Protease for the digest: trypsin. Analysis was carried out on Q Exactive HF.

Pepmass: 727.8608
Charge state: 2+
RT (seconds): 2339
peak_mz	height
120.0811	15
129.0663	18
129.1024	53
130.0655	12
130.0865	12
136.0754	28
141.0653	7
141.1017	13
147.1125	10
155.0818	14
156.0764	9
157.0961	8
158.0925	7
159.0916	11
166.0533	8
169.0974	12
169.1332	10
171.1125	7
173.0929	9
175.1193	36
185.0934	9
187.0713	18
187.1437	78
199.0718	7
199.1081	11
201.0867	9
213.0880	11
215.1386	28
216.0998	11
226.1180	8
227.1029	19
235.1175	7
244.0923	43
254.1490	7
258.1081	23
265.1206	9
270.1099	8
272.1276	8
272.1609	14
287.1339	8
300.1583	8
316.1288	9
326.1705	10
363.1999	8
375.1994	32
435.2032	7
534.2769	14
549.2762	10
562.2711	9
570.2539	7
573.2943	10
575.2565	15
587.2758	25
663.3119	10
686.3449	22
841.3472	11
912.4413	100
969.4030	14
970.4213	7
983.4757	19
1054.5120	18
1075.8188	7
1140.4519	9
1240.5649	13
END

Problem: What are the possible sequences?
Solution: TLGEAAPEVPDAER
ID confidence: 99%
Other candidates: none found

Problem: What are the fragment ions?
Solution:
175.1193,y1
375.1994,y3
587.2758,y5
686.3449,y6
912.4413,y8
983.4757,y9
1054.5120,y10
1240.5649,y12
215.1386,b2
272.1609,b3
158.0925,y1-NH3
287.1339,y2-NH3
570.2539,y5-NH3
254.1490,b3-H2O
187.1437,a2
141.1017,internal AP-CO
169.0974,internal AP
171.1125,internal LG
173.0929,internal EA-CO
185.0934,internal PD-CO
187.0713,internal GE
199.1081,internal PE-CO
201.0867,internal EA
213.0880,internal PD
227.1029,internal PE
258.1081,internal GEA
326.1705,internal PEV

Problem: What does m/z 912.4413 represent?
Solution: m/z 912.4413: y8, the last 8 residues (PEVPDAER), charge 1+.

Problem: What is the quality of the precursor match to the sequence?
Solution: +1.5 ppm, based on a calculated m/z of 727.8597.